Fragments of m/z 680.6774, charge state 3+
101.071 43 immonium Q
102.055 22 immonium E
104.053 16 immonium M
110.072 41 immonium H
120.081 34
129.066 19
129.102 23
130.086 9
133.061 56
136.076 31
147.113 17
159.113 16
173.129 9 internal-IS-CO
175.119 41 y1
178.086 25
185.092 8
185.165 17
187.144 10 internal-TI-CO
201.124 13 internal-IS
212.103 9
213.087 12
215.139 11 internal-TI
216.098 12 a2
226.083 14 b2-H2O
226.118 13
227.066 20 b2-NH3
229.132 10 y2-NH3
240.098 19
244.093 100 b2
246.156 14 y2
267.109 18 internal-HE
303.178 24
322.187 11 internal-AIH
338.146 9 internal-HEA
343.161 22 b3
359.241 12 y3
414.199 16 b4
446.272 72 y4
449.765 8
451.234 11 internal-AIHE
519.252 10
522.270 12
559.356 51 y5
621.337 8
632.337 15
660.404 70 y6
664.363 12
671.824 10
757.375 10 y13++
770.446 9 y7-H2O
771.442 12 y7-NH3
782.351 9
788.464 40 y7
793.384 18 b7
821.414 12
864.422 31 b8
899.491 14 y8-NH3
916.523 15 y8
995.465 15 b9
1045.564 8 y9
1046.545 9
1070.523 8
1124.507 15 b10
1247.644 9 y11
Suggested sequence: DQVAIHEAMEQQTISIAR
How sure: 99%
Mods: none
Chemical formula: C85H142N26O30S
Calculated mass: 2039.0106 Da
Mass error: -0.1 ppm
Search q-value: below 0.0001
Source protein: DNA replication licensing factor Mcm6 (Mcm6, Q9V461)

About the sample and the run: The sample derives from Drosophila melanogaster. Enzyme: trypsin. The instrument was Q Exactive, and the fragmentation method was HCD.